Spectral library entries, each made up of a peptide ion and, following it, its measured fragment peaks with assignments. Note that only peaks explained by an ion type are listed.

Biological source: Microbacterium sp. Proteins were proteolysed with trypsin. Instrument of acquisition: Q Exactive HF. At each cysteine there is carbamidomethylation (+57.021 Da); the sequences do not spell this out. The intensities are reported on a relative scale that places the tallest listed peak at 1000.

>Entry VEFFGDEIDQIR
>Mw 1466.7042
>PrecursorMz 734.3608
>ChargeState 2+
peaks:
1239.6036 : 247 = y10
1092.5306 : 472 = y9
945.4595 : 843 = y8
888.4485 : 81 = y7
773.4151 : 255 = y6
644.3677 : 85 = y5
531.2946 : 65 = y4
416.2628 : 119 = y3
376.1893 : 210 = b3
229.1185 : 1000 = b2
201.1231 : 569 = a2
175.1192 : 109 = y1
120.0809 : 972 = Imm-F
102.0557 : 73 = Imm-E
Assignment confidence: 99%

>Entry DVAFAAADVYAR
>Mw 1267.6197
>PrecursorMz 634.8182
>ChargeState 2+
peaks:
1054.5276 : 303 = y10
983.4939 : 380 = y9
836.4259 : 679 = y8
765.3896 : 536 = y7
694.3574 : 282 = y6
623.3154 : 154 = y5
508.2907 : 363 = y4
433.2115 : 49 = b4
409.2202 : 52 = y3
290.1498 : 160 = int. AFA
286.1402 : 695 = b3
219.1138 : 262 = int. AF
215.1031 : 1000 = b2
191.1184 : 300 = int. AF-CO
187.1080 : 950 = a2
175.1196 : 251 = y1
136.0756 : 47 = Imm-Y
120.0812 : 466 = Imm-F
Assignment confidence: 99%

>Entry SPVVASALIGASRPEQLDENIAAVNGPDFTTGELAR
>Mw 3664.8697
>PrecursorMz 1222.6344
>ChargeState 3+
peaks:
1519.7566 : 510 = y15 M+1
1518.7562 : 492 = y15
1447.7212 : 445 = y14
1376.6821 : 404 = y13
1277.6132 : 1000 = y12
1260.5900 : 182 = y12-NH3
1209.6960 : 415 = b13
1163.5686 : 668 = y11
1106.5461 : 475 = y10
894.4698 : 384 = y8
838.5087 : 172 = b9
747.4020 : 157 = y7
725.4200 : 355 = b8
707.4098 : 147 = b8-H2O
646.3506 : 106 = y6
612.3357 : 229 = b7
594.3243 : 328 = b7-H2O
545.3049 : 104 = y5
541.3012 : 88 = b6
523.2877 : 148 = b6-H2O
454.2661 : 315 = b5
436.2578 : 127 = b5-H2O
383.2292 : 363 = b4
367.2351 : 169 = int. PVVA
359.2392 : 118 = y3
296.1969 : 169 = int. PVV
284.1608 : 542 = b3
266.1496 : 112 = b3-H2O
Assignment confidence: 99%